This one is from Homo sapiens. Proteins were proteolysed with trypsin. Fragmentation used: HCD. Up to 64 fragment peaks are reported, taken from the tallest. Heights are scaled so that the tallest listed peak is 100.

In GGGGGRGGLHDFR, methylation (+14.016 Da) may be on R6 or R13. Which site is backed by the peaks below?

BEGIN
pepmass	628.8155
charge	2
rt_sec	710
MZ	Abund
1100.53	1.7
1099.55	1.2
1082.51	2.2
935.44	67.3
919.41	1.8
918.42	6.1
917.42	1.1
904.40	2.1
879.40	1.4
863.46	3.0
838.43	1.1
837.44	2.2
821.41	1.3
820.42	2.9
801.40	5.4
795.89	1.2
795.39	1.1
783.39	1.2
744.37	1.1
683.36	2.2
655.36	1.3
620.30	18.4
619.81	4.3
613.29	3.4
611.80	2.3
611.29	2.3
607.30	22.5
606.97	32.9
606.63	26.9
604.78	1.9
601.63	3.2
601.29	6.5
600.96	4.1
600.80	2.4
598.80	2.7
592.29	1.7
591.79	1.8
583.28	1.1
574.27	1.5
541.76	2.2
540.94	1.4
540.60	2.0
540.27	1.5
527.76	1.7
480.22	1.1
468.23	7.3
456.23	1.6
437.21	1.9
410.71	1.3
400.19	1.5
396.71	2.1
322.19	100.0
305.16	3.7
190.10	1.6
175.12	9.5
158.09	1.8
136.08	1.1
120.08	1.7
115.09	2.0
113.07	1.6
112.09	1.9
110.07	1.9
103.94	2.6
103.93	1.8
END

GGGGGR(me)GGLHDFR, with R6 as the site. The site that agrees with y1 at 175.12, y2 at 322.19 and b11 at 935.44 is R6 and not R13.

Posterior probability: 99%
Peak assignments:
y1 +R 175.12
y2 +F 322.19
y3 +D 437.21
y4 +H 574.27
y6 +GL 744.37
y7 +G 801.40
b6 456.23
b9 +GGL 683.36
b10 +H 820.42
b10 2+ 410.71
b11 +D 935.44
b11 2+ 468.23
b12 +F 1082.51
b12 2+ 541.76
y1-NH3 158.09
y2-NH3 305.16
y7-H2O 783.39
y12-NH3 2+ 591.79
b11-H2O 917.42
b11-NH3 918.42
a9 655.36
precursor-H2O 2+ 619.81
precursor-NH3 2+ 620.30
Imm-H 110.07
Imm-R-NH3 112.09
Imm-F 120.08